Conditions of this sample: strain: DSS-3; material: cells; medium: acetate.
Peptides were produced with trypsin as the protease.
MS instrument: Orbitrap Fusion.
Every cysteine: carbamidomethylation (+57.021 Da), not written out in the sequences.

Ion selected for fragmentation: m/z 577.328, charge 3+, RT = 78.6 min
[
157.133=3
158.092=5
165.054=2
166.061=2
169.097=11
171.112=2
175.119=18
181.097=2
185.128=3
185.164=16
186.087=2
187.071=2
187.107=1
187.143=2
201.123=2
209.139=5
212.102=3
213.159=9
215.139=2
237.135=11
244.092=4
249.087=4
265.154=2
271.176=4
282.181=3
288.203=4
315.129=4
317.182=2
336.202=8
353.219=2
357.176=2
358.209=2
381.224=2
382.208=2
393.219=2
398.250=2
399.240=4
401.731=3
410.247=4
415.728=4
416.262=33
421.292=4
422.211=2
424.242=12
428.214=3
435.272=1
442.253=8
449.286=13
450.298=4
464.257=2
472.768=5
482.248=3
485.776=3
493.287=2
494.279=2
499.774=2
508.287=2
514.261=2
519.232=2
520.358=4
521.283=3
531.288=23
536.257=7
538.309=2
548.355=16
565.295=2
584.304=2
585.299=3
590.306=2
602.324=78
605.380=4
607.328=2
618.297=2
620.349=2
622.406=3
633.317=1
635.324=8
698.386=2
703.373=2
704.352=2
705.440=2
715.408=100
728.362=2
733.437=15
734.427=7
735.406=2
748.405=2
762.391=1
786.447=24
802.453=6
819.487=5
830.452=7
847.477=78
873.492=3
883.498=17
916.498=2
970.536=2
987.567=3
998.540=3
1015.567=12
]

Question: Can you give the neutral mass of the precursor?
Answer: In daltons, 1728.962, from (m/z − 1.00728) × 3.

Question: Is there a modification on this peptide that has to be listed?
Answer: No modifications to list.

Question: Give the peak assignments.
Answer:
715.408 y(6)
602.324 y(5)
847.477 b(8)
416.262 y(3)
786.447 y(7)
531.288 y(4)
175.119 y(1)
883.498 y(8)
548.355 b(5)
185.164 a(2)
733.437 b(7)
449.286 b(4)
424.242 b(8)^2+
1015.567 b(10)
237.135 int(VH)
169.097 int(PA)
213.159 b(2)
336.202 int(VVH)
442.253 y(8)^2+
830.452 b(8)-NH3
209.139 int(VH-CO)
472.768 b(9)^2+
819.487 a(8)
158.092 y(1)-NH3
605.380 b(6)
315.129 int(ADQ)
421.292 a(4)
271.176 y(2)-NH3
415.728 b(8)-NH3^2+
520.358 a(5)
288.203 y(2)
244.092 int(DQ)
185.128 int(AI)
157.133 int(AI-CO)
585.299 y(5)-NH3
282.181 int(PAI)
428.214 int(IADQ)
998.540 b(10)-NH3
987.567 a(10)
212.102 int(NP)
464.257 b(9)-NH3^2+
508.287 b(10)^2+
514.261 y(4)-NH3
698.386 y(6)-NH3
499.774 b(10)-NH3^2+
353.219 int(PAIA)
187.071 int(AD)
422.211 int(HVGQ)
398.250 y(3)-H2O
186.087 int(GQ)
705.440 a(7)
358.209 y(6)^2+
357.176 int(DQL)
435.272 int(VVHV)

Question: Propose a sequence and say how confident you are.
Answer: LVVHVGQNPAIADQLR, probability 99%